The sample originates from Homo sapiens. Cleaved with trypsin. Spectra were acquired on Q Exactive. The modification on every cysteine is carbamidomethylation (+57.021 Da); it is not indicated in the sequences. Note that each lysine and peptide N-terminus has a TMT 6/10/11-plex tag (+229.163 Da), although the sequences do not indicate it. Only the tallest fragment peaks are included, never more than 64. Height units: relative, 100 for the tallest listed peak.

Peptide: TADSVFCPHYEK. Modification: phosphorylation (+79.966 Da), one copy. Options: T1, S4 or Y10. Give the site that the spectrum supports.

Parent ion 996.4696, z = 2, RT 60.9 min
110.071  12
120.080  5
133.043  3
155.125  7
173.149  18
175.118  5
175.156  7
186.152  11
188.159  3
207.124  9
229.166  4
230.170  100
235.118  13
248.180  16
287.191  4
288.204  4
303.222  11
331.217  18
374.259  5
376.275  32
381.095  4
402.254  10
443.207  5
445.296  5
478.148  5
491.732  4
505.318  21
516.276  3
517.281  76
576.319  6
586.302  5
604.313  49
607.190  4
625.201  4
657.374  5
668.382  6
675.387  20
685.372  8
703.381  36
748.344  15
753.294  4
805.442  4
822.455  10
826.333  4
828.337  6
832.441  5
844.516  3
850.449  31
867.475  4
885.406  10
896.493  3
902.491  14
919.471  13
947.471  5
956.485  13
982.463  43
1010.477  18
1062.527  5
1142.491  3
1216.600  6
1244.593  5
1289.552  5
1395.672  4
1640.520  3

For b4 at 604.313, b5 at 703.381 and y5 at 982.463, Y10 gives a match and placement on S4 gives none. Judged by b3 at 517.281, b4 at 604.313 and y5 at 982.463, the fit is to Y10 and not to T1. The residue carrying it is Y10: TADSVFCPHY[+79.9663]EK.

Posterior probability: 0.99
Matched peaks: 110.07 (imm. H), 120.08 (imm. F), 133.04 (imm. C(cam)), 207.12 (int(PH-CO)), 230.17 (cleaved tag), 235.12 (int(PH)), 303.22 (a1), 331.22 (b1), 374.26 (a2), 376.28 (y1), 381.10 (int(HY[+79.9663])), 402.25 (b2), 478.15 (int(PHY[+79.9663])), 505.32 (y2), 517.28 (b3), 576.32 (a4), 586.30 (b4-H2O), 604.31 (b4), 607.19 (int(PHY[+79.9663]E)), 675.39 (a5), 685.37 (b5-H2O), 703.38 (b5), 748.34 (y3), 822.46 (a6), 832.44 (b6-H2O), 850.45 (b6), 885.41 (y4), 947.47 (precursor-H3PO4++), 982.46 (y5), 1010.48 (b7), 1142.49 (y6), 1216.60 (a9), 1244.59 (b9), 1289.55 (y7)